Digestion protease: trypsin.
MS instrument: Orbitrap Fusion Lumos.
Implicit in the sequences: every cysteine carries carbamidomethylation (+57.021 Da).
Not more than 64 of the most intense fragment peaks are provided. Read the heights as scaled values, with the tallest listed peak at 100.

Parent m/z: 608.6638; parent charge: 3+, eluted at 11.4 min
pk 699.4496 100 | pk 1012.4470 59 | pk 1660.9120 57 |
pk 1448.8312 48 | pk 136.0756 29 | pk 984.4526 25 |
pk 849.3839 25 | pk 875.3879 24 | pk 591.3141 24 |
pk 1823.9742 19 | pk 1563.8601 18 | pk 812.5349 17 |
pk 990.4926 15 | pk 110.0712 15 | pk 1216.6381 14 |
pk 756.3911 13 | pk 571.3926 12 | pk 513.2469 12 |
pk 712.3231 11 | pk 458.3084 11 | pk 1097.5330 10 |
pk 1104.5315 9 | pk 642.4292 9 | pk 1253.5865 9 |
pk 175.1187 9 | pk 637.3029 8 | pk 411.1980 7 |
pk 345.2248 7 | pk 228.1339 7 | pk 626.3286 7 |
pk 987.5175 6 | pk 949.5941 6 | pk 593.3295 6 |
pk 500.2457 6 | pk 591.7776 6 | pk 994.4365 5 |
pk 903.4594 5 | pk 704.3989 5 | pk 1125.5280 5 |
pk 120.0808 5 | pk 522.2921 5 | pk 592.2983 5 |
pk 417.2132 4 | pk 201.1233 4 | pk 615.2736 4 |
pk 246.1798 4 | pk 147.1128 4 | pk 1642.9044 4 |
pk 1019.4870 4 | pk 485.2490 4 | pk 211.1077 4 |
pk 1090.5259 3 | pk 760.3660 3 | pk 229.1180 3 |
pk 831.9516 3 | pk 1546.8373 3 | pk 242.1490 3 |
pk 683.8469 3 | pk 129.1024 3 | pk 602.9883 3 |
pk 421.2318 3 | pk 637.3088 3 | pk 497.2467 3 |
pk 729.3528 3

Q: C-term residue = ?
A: R, that is, arginine.

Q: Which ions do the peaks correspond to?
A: 175.1187 y1; 345.2248 y3; 458.3084 y4; 571.3926 y5; 642.4292 y6; 699.4496 y7; 812.5349 y8; 949.5941 y9; 1448.8312 y13; 1563.8601 y14; 1660.9120 y15; 760.3660 b6; 875.3879 b7; 1012.4470 b8; 1125.5280 b9; 591.7776 b10(2+); 1253.5865 b11; 683.8469 b12(2+); 1546.8373 y14-NH3; 1642.9044 y15-H2O; 994.4365 b8-H2O; 984.4526 a8; 1097.5330 a9; 602.9883 precursor-NH3(3+); 1823.9742 precursor; 201.1233 internal-DI-CO; 229.1180 internal-DI; 242.1490 internal-IGA; 500.2457 internal-DIRD; 712.3231 internal-PDIRDD; 110.0712 imm H; 136.0756 imm Y

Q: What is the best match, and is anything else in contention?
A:
* YPDIRDDHIGALLAVR	99%